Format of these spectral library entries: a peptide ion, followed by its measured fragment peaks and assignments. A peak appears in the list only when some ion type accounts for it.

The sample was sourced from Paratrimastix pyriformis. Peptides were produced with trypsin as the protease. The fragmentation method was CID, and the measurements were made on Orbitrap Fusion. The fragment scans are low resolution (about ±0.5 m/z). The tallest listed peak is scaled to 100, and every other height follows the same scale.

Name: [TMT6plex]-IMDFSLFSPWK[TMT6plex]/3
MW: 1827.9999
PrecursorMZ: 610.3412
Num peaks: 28
330.41 85 y_3++
373.96 32 y_4++
376.33 12 y_1+
377.31 2 y_1+ isotope
438.49 11 y_5-H2O++
447.62 11 y_5++
459.69 7 b_6-H2O++
468.94 9 b_6++
542.54 53 b_7++
562.38 15 y_2+
576.85 3 b_8-H2O++
586.06 100 b_8++
589.33 2 b_3+
604.64 29 prec-H2O+++
625.56 14 b_9-H2O++
659.43 63 y_3+
660.51 28 y_3+ isotope
727.68 3 b_10++
746.41 16 y_4+
747.50 8 y_4+ isotope
805.39 4 b_5-H2O+
806.39 2 b_5-H2O+ isotope
823.49 6 b_5+
824.60 3 b_5+ isotope
936.52 19 b_6+
937.61 13 b_6+ isotope
1083.80 10 b_7+
1170.77 14 b_8+
Chance of being right: 99%

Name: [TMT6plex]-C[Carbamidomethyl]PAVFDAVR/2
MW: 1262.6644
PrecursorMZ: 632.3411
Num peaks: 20
328.24 3 y_3-NH3+
345.32 76 y_3+
362.20 30 a_1+
390.27 52 b_1+
442.36 2 y_4-H2O+
460.31 7 y_4+
487.32 3 b_2+
558.27 11 b_3+
590.35 3 y_5-NH3+
607.51 9 y_5+
623.53 22 prec-H2O++
657.35 30 b_4+
804.42 6 b_5+
874.55 95 y_8+
875.68 5 y_8+ isotope
919.53 100 b_6+
920.57 4 b_6+ isotope
990.54 19 b_7+
1061.61 2 a_8+
1089.75 21 b_8+
Chance of being right: 99%

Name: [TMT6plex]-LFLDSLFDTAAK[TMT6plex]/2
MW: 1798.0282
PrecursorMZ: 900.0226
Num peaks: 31
315.45 8 a_1+
343.31 13 b_1+
376.37 18 y_1+
447.34 14 y_2+
462.39 5 a_2+
490.28 18 b_2+
518.37 8 y_3+
575.42 7 a_3+
603.43 19 b_3+
619.43 58 y_4+
620.35 4 y_4+ isotope
718.45 100 b_4+
719.55 7 b_4+ isotope
734.37 17 y_5+
787.45 11 b_5-H2O+
805.53 14 b_5+
881.77 35 y_6+
891.12 33 prec-H2O++
918.67 14 b_6+
1065.83 10 b_7+
1081.69 76 y_8+
1082.71 16 y_8+ isotope
1180.79 60 b_8+
1181.61 9 b_8+ isotope
1196.91 27 y_9+
1281.89 5 b_9+
1309.92 17 y_10+
1334.91 6 b_10-H2O+
1352.91 6 b_10+
1423.99 9 b_11+
1457.02 21 y_11+
Chance of being right: 99%